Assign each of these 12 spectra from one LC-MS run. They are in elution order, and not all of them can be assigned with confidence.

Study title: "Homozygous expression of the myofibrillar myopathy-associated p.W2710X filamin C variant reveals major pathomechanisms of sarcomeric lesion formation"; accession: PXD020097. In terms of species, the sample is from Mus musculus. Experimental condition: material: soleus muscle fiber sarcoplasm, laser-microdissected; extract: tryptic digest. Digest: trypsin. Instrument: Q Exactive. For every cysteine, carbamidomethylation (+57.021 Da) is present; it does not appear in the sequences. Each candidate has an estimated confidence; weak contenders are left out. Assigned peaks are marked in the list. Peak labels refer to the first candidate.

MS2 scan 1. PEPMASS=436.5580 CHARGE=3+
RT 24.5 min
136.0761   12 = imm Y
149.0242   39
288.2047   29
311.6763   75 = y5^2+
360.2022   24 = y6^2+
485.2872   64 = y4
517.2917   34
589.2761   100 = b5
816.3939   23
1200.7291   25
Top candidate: RGYPDPHNVPR (good, 90%)
PTMs: none
Error: -0.7 ppm

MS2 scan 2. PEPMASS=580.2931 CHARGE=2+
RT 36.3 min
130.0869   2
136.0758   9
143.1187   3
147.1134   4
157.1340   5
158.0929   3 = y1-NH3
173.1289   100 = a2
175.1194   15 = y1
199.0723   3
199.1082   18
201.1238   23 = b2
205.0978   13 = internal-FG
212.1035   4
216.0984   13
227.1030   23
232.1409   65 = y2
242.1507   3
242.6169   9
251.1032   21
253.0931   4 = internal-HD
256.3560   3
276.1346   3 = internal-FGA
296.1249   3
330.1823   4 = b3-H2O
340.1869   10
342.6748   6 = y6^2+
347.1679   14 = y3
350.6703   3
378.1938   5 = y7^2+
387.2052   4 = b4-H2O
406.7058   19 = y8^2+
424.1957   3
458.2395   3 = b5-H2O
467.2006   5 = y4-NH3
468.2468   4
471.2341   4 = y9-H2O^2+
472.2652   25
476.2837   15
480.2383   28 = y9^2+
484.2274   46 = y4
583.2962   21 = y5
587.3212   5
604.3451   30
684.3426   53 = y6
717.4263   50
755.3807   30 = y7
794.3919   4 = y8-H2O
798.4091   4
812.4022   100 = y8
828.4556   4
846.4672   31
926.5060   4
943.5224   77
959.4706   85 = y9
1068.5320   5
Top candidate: SLFGATVHDGR (good, 90%)
PTMs: none
Error: -5.6 ppm

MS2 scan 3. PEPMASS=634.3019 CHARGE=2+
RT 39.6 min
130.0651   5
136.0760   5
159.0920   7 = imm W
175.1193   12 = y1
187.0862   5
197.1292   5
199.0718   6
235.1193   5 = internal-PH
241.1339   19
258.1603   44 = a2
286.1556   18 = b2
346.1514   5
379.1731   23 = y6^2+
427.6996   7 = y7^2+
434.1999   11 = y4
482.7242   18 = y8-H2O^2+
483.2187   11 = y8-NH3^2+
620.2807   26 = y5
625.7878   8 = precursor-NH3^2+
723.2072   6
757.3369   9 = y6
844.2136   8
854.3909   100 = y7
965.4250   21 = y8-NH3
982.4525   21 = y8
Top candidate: WVQPHWSGDR (firm, 99%)
PTMs: none
Error: -0.1 ppm

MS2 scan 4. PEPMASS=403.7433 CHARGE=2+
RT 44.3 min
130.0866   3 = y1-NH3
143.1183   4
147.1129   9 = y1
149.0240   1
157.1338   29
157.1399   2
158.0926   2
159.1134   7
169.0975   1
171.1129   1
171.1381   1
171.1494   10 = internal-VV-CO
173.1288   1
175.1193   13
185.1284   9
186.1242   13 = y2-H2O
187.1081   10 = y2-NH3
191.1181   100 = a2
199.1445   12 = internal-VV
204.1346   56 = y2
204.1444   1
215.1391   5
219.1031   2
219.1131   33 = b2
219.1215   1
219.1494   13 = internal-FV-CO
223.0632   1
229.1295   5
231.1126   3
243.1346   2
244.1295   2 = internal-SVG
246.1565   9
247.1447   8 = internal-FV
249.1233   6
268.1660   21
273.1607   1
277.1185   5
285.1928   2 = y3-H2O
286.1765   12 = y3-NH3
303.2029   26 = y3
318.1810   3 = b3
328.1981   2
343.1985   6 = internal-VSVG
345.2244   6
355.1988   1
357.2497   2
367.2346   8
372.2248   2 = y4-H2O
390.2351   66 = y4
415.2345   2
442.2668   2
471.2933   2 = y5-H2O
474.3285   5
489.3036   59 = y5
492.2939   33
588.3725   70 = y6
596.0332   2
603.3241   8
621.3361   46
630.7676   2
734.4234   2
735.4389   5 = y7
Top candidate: AFVVSVGK (firm, 99%)
PTMs: none
Error: +2.8 ppm
Likely interfering peptide: ALEFVAR, charge 2, m/z 403.23; its peaks: y1 = 175.1193, b2 = 185.1284, y2 = 246.1565, y3 = 345.2244, y4 = 492.2939, y5 = 621.3361, y6 = 734.4234

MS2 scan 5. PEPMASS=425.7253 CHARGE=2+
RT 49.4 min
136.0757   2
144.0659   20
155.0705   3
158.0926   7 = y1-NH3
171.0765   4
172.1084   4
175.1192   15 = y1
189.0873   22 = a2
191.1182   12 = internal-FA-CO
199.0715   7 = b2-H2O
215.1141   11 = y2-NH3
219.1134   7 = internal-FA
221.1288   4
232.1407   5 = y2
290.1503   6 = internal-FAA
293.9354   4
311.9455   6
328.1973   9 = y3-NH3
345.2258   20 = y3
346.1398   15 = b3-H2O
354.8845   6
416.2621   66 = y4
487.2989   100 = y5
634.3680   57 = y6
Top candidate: DTFAALGR (firm, 99%)
PTMs: none
Error: +1.9 ppm

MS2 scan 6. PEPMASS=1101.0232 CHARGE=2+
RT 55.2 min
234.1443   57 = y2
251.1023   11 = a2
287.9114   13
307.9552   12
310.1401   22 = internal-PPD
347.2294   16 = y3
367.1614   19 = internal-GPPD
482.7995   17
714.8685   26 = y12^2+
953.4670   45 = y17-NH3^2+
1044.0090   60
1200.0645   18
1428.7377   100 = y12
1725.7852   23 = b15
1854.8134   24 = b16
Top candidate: DYQGPPDPQRVEVEDEISK (tentative, 60%); or other (tentative, 40%)

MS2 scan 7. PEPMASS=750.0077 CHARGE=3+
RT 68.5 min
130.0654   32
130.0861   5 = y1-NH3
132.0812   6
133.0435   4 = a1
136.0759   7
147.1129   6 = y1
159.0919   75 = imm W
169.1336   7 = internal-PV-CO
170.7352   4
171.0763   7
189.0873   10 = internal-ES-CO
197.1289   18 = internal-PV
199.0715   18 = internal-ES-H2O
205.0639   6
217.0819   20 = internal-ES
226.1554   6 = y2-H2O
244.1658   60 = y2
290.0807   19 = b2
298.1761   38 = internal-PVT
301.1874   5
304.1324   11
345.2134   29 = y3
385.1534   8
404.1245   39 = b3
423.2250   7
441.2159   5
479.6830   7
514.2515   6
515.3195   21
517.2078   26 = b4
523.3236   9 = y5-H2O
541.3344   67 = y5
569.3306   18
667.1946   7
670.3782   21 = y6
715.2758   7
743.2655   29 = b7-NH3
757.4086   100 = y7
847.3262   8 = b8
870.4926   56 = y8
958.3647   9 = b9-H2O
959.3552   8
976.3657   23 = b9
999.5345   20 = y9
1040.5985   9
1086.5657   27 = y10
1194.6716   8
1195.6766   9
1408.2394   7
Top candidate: CENLGGESEWSEISEPVTPK (firm, 99%)
PTMs: only the fixed ones
Error: +0.5 ppm

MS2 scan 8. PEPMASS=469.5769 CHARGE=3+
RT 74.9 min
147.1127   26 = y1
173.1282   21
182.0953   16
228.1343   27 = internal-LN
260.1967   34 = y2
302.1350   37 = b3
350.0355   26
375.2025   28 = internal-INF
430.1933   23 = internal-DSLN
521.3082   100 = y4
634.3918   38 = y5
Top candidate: VDSLNDEINFLK (good, 90%)
PTMs: none
Error: -0.0 ppm

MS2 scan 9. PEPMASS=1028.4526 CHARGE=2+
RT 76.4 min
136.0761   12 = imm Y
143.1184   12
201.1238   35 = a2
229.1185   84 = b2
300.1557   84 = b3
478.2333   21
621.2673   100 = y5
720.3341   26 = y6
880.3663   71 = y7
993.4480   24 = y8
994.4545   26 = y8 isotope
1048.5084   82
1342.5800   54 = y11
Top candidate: DLAVEDAGEYLCVCGQEK (good, 90%)
PTMs: only the fixed ones
Error: -0.9 ppm

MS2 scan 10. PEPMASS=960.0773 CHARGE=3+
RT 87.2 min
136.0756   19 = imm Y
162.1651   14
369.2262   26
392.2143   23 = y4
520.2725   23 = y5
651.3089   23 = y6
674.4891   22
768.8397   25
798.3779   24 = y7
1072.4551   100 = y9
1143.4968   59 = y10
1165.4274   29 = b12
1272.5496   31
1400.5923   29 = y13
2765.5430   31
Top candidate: GTGGDSGPEEDYLSLGAEACNFMQSSAK (good, 90%)
PTMs: only the fixed ones
Error: +1.1 ppm

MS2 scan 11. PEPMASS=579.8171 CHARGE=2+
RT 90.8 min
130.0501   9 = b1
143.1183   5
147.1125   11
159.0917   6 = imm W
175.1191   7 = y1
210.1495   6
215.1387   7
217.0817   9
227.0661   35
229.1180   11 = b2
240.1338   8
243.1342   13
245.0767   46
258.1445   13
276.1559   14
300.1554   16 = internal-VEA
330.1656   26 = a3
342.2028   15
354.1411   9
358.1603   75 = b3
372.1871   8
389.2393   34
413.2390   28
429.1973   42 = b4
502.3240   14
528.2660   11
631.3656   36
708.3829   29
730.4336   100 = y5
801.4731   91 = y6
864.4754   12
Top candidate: [Acetyl]-SVEAWQIKR (firm, 99%)
PTMs: acetylation on the N-terminus
Error: +0.3 ppm

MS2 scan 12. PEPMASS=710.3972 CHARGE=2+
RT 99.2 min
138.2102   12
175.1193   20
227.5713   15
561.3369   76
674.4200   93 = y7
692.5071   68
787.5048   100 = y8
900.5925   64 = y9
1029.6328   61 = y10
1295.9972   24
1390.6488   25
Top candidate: KM[Oxidation]DELLKAASLGK (good, 90%)
PTMs: oxidation on M2
Error: -0.3 ppm